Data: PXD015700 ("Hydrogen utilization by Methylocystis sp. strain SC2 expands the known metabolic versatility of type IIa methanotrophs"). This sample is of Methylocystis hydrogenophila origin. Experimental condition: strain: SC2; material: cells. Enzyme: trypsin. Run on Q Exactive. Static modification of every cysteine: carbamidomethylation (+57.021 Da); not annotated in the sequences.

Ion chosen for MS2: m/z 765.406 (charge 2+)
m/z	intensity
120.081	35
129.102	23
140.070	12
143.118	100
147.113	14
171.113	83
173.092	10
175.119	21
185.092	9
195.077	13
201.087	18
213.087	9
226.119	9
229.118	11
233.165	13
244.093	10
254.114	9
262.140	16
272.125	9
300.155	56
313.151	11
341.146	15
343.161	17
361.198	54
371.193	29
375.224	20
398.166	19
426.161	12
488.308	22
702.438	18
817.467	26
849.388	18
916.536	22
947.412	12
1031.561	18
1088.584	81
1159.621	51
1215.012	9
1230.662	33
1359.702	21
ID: AVEAAGDVDTLLLDK
ID confidence: very high, 99%
PTMs: none
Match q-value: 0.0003
Fragment annotation:
147.113 → y1
262.140 → y2
375.224 → y3
488.308 → y4
702.438 → y6
817.467 → y7
916.536 → y8
1031.561 → y9
1088.584 → y10
1159.621 → y11
1230.662 → y12
1359.702 → y13
171.113 → b2
300.155 → b3
371.193 → b4
129.102 → y1-H2O
143.118 → a2
173.092 → internal EA-CO
201.087 → internal EA
229.118 → internal VE
244.093 → internal AGD
254.114 → internal EAA-H2O
272.125 → internal EAA
343.161 → internal AGDV